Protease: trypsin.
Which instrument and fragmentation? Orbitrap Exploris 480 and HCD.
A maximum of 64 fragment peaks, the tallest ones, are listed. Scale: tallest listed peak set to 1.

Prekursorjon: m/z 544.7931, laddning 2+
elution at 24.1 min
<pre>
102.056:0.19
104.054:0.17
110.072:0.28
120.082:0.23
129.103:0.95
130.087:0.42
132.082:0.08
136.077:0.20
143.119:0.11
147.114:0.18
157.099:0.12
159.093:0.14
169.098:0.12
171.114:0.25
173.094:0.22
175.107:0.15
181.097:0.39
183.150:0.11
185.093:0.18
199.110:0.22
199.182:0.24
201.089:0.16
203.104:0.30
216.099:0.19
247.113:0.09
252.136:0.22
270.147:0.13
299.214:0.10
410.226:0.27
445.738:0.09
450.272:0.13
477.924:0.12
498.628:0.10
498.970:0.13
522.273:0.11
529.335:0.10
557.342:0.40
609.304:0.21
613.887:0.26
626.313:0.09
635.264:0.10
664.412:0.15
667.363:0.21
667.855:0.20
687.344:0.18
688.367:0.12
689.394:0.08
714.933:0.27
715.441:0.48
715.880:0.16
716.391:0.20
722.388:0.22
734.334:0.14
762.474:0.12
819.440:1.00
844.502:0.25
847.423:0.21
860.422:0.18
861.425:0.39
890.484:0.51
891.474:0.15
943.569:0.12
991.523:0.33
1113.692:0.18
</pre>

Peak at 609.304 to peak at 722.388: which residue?
The match is leucine or isoleucine (L/I): gap 113.084, residue mass 113.084.

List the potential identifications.
PTAPLSSYPR
Estimated confidence: near certain, 99%

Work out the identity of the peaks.
| m/z | ion |
|---|---|
| 136.08 | Y immonium |
| 171.11 | a2+ |
| 181.10 | b2-H2O+ |
| 199.11 | b2+ |
| 252.14 | b3-H2O+ |
| 270.15 | b3+ |
| 410.23 | y7++ |
| 445.74 | y8++ |
| 522.27 | y4+ |
| 609.30 | y5+ |
| 722.39 | y6+ |
| 819.44 | y7+ |
| 890.48 | y8+ |
| 991.52 | y9+ |

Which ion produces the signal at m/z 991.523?
The peak at m/z 991.523 is y9+: the last 9 residues (TAPLSSYPR), charge 1+.

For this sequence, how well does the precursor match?
Compared with the calculated m/z (544.7904), the error amounts to +5.0 ppm.

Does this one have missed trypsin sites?
There are none.